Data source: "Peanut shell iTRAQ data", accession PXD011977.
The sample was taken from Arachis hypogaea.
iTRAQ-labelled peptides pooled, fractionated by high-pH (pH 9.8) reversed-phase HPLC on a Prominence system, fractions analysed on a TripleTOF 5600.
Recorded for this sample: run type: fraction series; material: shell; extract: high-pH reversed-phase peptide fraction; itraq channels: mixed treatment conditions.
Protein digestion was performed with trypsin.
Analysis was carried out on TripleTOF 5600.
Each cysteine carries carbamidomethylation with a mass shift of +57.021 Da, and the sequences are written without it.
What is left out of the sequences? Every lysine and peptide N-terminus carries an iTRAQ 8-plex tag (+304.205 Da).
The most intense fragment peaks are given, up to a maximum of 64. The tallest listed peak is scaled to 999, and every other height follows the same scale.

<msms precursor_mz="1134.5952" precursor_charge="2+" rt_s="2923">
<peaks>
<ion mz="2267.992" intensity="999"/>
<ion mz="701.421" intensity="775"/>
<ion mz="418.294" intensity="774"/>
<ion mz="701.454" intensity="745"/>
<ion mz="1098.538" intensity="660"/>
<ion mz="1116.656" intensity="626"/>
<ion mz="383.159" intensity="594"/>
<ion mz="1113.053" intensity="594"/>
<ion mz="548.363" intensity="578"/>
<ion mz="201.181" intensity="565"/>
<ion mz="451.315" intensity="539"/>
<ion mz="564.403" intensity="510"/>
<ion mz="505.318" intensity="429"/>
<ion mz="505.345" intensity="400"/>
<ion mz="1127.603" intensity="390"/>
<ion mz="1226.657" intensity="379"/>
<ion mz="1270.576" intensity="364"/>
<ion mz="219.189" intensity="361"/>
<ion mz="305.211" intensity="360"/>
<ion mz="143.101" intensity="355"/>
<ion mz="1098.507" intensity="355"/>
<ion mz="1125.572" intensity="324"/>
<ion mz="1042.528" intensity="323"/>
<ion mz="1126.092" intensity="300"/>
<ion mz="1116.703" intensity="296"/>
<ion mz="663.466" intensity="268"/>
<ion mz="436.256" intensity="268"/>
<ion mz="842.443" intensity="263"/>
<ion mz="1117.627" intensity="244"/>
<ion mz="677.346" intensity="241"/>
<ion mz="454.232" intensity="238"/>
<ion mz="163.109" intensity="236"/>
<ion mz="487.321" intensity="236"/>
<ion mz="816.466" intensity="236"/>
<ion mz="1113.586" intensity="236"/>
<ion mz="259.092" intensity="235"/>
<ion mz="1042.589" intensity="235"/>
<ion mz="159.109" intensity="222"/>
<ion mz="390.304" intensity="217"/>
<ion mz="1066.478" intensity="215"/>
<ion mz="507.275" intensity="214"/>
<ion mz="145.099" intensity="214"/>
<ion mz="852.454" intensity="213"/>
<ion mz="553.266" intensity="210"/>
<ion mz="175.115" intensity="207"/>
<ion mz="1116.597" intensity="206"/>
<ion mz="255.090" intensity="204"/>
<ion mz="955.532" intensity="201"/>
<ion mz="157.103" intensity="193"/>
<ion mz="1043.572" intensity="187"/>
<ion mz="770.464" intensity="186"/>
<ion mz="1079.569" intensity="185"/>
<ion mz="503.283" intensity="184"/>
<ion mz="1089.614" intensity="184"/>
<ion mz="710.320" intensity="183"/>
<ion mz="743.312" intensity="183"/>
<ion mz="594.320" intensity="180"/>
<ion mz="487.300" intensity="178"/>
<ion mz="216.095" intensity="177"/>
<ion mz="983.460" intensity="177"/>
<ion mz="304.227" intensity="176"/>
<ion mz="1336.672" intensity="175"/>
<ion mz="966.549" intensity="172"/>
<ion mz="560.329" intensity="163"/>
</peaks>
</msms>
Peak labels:
ion	m/z
y1 +R	175.12
y4 +SQI	503.28
y6 +VV	701.42
y7 +N(deam)	816.47
y9 +PE	1042.53
y11 +FF	1336.67
b1 +L	418.29
b2 +S	505.32
b7	1079.57
b8 +F	1226.66
y1-H2O	157.10
b2-H2O	487.32
a1	390.30
p-H2O²⁺	1125.57
p-NH3²⁺	1126.09
intact tag	305.21
Proposed sequence: LSPGLCFFPEN(deam)VVSQIR
Est. probability: 98%
Modifications: deamidation on N11
Theoretical neutral mass: 2267.1927 Da
Mass error: -7.4 ppm
Cleavages seen: 9 of 16
Observed mass: 2267.176 Da
Order not fixed by the main ion series: P3-C6, P9-E10, S14-I16